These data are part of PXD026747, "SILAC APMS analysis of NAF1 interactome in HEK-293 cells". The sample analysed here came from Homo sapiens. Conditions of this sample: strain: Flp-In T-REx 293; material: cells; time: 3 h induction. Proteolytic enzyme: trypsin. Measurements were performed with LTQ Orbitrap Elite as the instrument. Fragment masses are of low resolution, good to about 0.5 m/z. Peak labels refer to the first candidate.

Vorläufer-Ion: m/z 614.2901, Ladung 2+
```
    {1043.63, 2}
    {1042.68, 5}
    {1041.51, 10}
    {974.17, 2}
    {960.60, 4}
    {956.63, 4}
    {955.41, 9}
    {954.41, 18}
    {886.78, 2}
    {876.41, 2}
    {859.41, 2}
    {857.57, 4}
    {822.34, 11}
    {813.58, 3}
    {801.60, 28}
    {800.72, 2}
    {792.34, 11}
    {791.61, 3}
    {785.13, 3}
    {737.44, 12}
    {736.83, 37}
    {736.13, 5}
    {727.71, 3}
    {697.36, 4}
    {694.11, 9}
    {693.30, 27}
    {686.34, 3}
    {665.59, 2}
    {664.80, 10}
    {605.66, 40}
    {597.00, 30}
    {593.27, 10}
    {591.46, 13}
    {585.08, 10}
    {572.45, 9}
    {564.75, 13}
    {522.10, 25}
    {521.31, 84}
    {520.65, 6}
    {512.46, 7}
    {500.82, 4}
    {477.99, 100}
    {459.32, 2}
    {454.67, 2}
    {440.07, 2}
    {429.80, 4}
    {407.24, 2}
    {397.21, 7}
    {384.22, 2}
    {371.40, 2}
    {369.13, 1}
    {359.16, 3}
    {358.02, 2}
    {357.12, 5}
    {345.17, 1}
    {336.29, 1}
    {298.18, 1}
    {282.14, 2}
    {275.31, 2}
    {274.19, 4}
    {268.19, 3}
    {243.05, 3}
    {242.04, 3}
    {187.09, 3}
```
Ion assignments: y2 +SR[+6.0201] (268.19), y3 +E (397.21), y6 +SNV (697.36), y7 +C[+57.0215] (857.57), y8 +P (954.41), y8²⁺ (477.99), y9 +S (1041.51), y9²⁺ (521.31), b2 +SV (187.09), b3 +S (274.19), b9 (960.60), y5-NH3 (593.27), p-H2O²⁺ (605.66), y8 iso1 (955.41), y9 iso1 (1042.68)
Candidate: SVSPC[+57.0215]SNVESR[+6.0201]
Conf.: high
Other possibilities: none in contention
PTMs: carbamidomethylation on C5 and a heavy SILAC label on R11
Elemental formula: C41[13C]6H80N16O20S
Theoretical neutral mass: 1226.5657 Da
Precursor error: -0.0 ppm
Matched intensity: 47%
Source protein: Serine/arginine repetitive matrix protein 2 (SRRM2, Q9UQ35)
Organism: Homo sapiens
Precursor neutral mass: 1226.566 Da